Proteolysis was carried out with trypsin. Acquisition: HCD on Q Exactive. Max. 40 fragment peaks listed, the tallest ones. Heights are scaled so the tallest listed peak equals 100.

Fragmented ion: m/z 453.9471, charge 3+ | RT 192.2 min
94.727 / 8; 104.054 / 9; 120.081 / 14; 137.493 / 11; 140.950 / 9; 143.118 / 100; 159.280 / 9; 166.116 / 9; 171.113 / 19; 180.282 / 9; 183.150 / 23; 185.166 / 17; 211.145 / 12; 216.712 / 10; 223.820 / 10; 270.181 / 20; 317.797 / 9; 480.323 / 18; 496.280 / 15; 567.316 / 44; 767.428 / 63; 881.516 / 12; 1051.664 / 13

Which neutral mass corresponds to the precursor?
1358.819 Da [(m/z − 1.00728) × 3].

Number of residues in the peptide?
13 residues long.

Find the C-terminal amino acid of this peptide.
Lysine, K.

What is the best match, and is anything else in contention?
AVVLPISLATTFK, 99%

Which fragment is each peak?
m/z 496.280: y4
m/z 567.316: y5
m/z 767.428: y7
m/z 171.113: b2
m/z 270.181: b3
m/z 480.323: b5
m/z 143.118: a2
m/z 183.150: int LP-CO
m/z 211.145: int LP
m/z 120.081: immonium F